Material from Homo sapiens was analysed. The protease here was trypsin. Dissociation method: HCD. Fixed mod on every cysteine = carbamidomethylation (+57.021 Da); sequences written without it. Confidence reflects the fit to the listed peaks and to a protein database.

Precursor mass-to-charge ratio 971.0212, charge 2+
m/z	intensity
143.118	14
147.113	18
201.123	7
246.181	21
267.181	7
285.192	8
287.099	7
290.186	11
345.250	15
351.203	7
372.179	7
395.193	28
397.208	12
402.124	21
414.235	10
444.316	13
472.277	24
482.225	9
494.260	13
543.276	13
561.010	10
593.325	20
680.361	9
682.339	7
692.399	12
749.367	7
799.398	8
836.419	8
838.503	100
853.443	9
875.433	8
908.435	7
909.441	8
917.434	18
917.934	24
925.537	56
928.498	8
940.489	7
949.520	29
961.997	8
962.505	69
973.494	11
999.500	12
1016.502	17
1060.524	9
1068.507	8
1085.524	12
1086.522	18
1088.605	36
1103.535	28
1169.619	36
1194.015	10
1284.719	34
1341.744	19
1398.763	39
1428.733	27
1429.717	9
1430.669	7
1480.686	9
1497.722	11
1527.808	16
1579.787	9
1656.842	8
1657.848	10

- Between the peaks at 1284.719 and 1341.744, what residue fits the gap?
  The separation is 57.025, consistent with glycine (G) at residue mass 57.021.

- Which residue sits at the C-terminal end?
  Lysine (K)

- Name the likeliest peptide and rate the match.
  [Carbamyl]-KLEEGGPVYSPPAEVVVK
Match confidence: very high

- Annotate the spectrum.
  y1 (147.11), y2 (246.18), b2-H2O (267.18), b2 (285.19), y3 (345.25), LEE internal (372.18), PPAE internal (395.19), b3-NH3 (397.21), b3 (414.24), y4 (444.32), PPAEV internal (494.26), b4 (543.28), PPAEVV internal (593.33), b14^2 (749.37), b8-NH3 (836.42), y8 (838.50), b8 (853.44), y9 (925.54), parent-NH3^2 (962.51), b9 (1016.50), b10-H2O (1085.52), b10-NH3 (1086.52), y10 (1088.61), b10 (1103.54), y12 (1284.72), y13 (1341.74), y14 (1398.76), b14-NH3 (1480.69), b14 (1497.72), y15 (1527.81), y16 (1656.84), y16 M+1 (1657.85)

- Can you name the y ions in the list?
  y1, y2, y3, y4, y8, y9, y10, y12, y13, y14, y15 and y16.

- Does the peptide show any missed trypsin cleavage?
  Yes, 1; the enzyme did not cut after K1.

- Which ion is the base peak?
  m/z 838.503 = y8; the last 8 residues (PPAEVVVK), charge 1+.

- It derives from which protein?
  Mitochondrial proton/calcium exchanger protein (LETM1, O95202), residues 133 to 150.